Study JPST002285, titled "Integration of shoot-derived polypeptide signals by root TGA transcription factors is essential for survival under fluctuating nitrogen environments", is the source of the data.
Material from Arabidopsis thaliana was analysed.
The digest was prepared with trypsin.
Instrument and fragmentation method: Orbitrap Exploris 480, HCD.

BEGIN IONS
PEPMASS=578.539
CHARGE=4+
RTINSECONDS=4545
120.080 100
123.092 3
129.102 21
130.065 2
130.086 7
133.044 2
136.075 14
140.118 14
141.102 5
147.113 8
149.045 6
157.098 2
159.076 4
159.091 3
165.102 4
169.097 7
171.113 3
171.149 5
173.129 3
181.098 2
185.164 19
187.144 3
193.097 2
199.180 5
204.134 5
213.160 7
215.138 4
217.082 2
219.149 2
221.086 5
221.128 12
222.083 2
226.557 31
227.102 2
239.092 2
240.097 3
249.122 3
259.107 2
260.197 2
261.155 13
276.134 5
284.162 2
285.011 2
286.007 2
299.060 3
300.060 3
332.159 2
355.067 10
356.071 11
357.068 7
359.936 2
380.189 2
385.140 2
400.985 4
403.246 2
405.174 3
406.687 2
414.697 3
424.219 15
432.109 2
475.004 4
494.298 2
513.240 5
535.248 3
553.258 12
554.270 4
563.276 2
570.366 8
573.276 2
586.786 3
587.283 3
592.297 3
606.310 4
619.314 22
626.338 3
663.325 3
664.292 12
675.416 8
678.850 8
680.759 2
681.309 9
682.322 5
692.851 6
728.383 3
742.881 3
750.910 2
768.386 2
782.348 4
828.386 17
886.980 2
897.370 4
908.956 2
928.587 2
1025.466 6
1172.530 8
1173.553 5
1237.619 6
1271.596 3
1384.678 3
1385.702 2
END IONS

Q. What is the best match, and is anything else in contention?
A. IVKDFREYADFVFQEYGGK
Reliability: secure

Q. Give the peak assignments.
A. 147.113 = y1, 204.134 = y2, 261.155 = y3, 424.219 = y4, 553.258 = y5, 828.386 = y7, 414.697 = y7^2+, 213.160 = b2, 1237.619 = b10, 619.314 = b10^2+, 1384.678 = b11, 692.851 = b11^2+, 129.102 = y1-H2O, 130.086 = y1-NH3, 535.248 = y5-H2O, 664.292 = y6-NH3, 332.159 = y6-H2O^2+, 1172.530 = y10-NH3, 185.164 = a2, 276.134 = int FQ, 405.174 = int FQE, 120.080 = imm(F), 136.075 = imm(Y)

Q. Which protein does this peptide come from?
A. Beta-glucosidase 23 (BGLU23, Q9SR37), residues 176 to 194; number of other genes with the same peptide: 2.

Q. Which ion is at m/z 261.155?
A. m/z 261.155 is labelled y3, which refers to the last 3 residues (GGK), charge 1+.